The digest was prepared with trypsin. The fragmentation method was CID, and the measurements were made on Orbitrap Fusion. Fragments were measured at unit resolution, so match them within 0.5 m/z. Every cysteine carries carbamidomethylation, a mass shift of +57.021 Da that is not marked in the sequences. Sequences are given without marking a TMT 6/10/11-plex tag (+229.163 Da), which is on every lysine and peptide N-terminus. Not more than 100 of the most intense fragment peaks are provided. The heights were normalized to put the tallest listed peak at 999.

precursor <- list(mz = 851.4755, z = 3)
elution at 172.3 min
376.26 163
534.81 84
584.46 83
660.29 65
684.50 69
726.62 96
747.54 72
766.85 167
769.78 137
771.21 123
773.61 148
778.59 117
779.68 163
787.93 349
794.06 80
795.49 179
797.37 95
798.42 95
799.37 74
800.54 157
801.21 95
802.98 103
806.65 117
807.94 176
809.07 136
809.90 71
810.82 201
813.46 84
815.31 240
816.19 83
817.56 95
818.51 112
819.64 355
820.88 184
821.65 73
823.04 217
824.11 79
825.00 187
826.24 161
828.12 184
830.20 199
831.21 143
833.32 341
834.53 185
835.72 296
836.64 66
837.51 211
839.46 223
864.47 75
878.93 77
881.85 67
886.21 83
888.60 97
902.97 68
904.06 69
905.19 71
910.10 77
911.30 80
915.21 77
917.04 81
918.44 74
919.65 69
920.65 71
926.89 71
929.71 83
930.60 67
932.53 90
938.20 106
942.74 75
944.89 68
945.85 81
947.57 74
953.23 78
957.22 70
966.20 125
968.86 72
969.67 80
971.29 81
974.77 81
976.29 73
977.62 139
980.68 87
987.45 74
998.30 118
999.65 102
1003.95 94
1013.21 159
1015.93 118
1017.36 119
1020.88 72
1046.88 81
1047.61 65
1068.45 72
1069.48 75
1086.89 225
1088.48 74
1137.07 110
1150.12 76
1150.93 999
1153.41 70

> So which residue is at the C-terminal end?
Histidine, H.

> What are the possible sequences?
EMGLLLLSVVVTSRPEAFQPH
Confidence: secure, 99%

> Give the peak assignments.
1150.93 = b19^2, 1086.89 = b18^2 or b8, 1013.21 = b17^2, 773.61 = b5, 977.62 = b16^2, 999.65 = b7, 1003.95 = y18^2, 684.50 = y12^2

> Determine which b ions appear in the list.
b5, b7, b16, b17 and b19.

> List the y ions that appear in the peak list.
y12 and y18.

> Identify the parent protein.
Importin-4 (IPO4, Q8TEX9), residues 136 to 156.